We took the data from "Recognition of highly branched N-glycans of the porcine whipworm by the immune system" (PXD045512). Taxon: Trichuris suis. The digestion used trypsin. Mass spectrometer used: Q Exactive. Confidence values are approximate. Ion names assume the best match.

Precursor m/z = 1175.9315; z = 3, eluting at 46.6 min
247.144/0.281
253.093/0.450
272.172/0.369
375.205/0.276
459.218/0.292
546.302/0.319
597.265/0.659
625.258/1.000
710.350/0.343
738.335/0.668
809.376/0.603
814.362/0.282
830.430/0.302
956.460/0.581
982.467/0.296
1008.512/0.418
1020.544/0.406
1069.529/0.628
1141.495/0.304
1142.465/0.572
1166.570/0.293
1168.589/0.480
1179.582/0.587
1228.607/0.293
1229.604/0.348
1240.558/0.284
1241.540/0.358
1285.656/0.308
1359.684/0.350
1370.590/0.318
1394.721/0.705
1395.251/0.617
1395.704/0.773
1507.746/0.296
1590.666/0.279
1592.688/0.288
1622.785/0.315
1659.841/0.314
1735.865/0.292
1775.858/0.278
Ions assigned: y4 546.30 | y10 1228.61 | y14 1659.84 | y14++ 830.43 | y18++ 1008.51 | y21++ 1179.58 | y23++ 1285.66 | y25++ 1394.72 | b6 625.26 | b7 738.34 | b8 809.38 | b9 956.46 | b10 1069.53 | b11 1168.59 | b13 1395.70 | a6 597.27 | a7 710.35 | y10 isotope 1229.60
Candidates, best first: {"DESVGHIAFLVLNDAAVDAFGRPAFGFYWNVK": 0.90}
Calculated monoisotopic mass: 3524.7517 Da | Precursor error: +5.9 ppm | Share of listed intensity explained: 55% | Bonds covered: 11 of 31 | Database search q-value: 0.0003 | Protein match: fumarate reductase (NADH) (M513_05825, A0A085NAE4) | Position in protein: 341-372